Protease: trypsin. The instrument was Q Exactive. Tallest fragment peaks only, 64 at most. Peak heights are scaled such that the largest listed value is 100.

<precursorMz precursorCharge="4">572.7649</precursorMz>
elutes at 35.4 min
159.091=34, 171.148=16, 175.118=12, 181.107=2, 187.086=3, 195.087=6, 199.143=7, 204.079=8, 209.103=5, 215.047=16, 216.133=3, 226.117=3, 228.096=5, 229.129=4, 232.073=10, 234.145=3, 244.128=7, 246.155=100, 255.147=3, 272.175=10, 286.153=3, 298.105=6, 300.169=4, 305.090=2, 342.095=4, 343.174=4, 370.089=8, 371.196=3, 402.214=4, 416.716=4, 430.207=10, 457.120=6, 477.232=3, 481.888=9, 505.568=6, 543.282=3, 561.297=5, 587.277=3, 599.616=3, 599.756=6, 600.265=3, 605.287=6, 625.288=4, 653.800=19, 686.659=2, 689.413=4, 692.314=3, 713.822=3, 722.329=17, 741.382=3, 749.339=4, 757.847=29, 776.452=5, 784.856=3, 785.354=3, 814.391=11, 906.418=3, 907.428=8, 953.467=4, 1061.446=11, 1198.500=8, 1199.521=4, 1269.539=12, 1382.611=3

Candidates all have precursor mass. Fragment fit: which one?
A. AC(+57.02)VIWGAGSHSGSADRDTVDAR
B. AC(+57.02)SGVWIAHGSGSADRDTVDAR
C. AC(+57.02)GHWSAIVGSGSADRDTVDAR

Select B (AC(+57.02)SGVWIAHGSGSADRDTVDAR). The b and y ions that match come to 6 for A, 14 for B and 7 for C.

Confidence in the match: confident
Assigned peaks: 246.155 y2; 159.091 immonium W; 757.847 y15²⁺; 653.800 y13²⁺; 722.329 y14²⁺; 175.118 y1; 814.391 y16²⁺; 232.073 b2; 430.207 internal SGVW; 272.175 internal WI-CO; 481.888 y14³⁺; 204.079 a2; 907.428 y17²⁺; 244.128 internal SGV; 605.287 y17³⁺; 195.087 internal HG; 505.568 y15³⁺; 561.297 y5; 209.103 internal AH; 343.174 y3-H2O; 229.129 y2-NH3; 625.288 y12²⁺; 416.716 y7²⁺; 300.169 internal WI; 749.339 y15-NH3²⁺; 226.117 internal SGV-H2O; 543.282 y5-H2O; 286.153 internal VW; 713.822 y14-NH3²⁺; 305.090 internal C(+57.02)SG; 181.107 internal AH-CO